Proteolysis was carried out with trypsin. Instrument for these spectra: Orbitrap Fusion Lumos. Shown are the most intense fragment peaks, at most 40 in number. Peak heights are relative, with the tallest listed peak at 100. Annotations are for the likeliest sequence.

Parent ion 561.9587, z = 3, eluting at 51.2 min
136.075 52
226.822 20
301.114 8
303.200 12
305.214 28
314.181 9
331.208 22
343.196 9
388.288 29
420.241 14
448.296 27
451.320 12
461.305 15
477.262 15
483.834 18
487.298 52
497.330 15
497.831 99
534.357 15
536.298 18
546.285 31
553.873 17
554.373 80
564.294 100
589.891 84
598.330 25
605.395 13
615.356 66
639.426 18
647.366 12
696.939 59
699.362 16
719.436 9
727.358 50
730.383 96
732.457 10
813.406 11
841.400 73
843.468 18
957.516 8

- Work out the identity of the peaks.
  331.208 is y3+ +GVR | 487.298 is y5+ +GV | 615.356 is y6+ +Q | 730.383 is y7+ +D | 843.468 is y8+ +I | 957.516 is y9+ +N | 420.241 is b1+ +(+304.21)-D | 477.262 is b2+ +G | 564.294 is b3+ +S | 727.358 is b4+ +Y | 841.400 is b5+ +N | 314.181 is y3-NH3+ | 598.330 is y6-NH3+ | 546.285 is b3-H2O+ | 536.298 is a3+ | 699.362 is a4+ | 813.406 is a5+ | 301.114 is DQG internal | 136.075 is immonium Y | 305.214 is tag ion

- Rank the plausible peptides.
  (+304.21)-DGSYNIDQGVGVR, probability 99%

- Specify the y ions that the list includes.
  y3, y5, y6, y7, y8 and y9.